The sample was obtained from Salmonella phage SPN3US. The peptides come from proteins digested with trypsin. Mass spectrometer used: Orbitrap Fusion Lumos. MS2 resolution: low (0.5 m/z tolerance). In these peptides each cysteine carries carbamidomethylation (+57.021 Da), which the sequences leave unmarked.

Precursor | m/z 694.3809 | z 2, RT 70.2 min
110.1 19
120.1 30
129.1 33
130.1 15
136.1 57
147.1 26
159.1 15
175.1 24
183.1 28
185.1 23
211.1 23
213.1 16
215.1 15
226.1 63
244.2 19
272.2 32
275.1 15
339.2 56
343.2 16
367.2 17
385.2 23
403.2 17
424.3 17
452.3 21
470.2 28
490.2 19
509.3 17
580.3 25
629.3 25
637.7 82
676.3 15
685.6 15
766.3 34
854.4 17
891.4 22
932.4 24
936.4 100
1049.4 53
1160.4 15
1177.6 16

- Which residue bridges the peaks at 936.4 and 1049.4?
  The residue matching the gap of 113.0 is leucine or isoleucine (L/I), residue mass 113.1.

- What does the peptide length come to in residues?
  14 residues in total.

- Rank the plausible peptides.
  LPQLGIEFSGAGAK (prob. 99%)

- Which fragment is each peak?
  147.1 y1
275.1 y3
403.2 y5
490.2 y6
766.3 y8
936.4 y10
1049.4 y11
1177.6 y12
637.7 y13(2+)
211.1 b2
339.2 b3
452.3 b4
509.3 b5
129.1 y1-18
385.2 y5-18
580.3 y12-18(2+)
183.1 a2
424.3 a4
685.6 precursor-18(2+)
120.1 F immonium